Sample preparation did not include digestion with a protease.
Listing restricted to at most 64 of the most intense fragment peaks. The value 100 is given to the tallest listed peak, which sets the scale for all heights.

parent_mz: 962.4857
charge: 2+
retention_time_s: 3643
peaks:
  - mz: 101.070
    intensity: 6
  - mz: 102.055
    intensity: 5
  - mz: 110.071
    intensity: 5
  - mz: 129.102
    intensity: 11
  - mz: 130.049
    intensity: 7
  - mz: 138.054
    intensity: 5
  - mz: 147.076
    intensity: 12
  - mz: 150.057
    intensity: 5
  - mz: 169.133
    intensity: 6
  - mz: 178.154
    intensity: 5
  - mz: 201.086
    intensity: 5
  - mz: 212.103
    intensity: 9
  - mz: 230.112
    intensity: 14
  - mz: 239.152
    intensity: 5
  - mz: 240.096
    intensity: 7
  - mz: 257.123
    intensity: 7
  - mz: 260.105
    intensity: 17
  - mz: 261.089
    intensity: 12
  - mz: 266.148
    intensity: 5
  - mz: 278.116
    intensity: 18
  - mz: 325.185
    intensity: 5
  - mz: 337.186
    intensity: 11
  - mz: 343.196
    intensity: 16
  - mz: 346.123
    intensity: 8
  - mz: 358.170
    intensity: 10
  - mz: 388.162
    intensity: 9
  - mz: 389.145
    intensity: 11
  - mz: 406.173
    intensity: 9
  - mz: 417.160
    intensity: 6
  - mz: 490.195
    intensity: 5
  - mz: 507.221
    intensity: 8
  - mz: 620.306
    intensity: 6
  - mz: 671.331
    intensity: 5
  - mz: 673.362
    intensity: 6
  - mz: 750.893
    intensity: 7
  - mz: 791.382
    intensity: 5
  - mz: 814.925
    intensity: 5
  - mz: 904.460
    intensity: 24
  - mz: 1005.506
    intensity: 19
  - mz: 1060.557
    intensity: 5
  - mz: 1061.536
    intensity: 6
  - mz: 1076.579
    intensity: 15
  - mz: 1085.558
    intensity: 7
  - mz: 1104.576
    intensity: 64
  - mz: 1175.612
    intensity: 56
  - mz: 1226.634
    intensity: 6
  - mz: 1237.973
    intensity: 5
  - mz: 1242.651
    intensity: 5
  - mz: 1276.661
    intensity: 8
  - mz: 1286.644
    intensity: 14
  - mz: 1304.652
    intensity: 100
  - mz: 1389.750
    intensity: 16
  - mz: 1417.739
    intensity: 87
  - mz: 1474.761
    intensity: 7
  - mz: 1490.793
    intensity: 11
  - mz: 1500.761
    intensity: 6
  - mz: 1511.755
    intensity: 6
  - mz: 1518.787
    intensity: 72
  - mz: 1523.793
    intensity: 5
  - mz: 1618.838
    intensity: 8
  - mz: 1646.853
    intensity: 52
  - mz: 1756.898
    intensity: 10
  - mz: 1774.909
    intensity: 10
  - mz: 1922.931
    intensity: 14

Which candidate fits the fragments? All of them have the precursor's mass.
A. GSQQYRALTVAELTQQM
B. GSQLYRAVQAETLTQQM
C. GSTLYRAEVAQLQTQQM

A = GSQQYRALTVAELTQQM. How many b and y ions does each candidate match? 16 for A, 10 for B and 8 for C.

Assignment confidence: 0.99
Peaks accounted for: 101.070: Imm-Q; 102.055: Imm-E; 150.057: y1; 201.086: int(AE); 212.103: int(TQ-H2O); 230.112: int(TQ); 257.123: int(QQ); 260.105: y2-H2O; 261.089: y2-NH3; 278.116: y2; 325.185: int(LTQ-H2O); 343.196: int(LTQ); 358.170: int(TQQ); 388.162: y3-H2O; 389.145: y3-NH3; 406.173: y3; 490.195: y4-NH3; 507.221: y4; 620.306: y5; 750.893: b14-H2O²⁺; 791.382: b7; 814.925: b15-H2O²⁺; 904.460: b8; 1005.506: b9; 1076.579: a10; 1104.576: b10; 1175.612: b11; 1276.661: a12; 1286.644: b12-H2O; 1304.652: b12; 1389.750: a13; 1417.739: b13; 1490.793: a14; 1500.761: b14-H2O; 1518.787: b14; 1523.793: y13; 1646.853: b15; 1756.898: b16-H2O; 1774.909: b16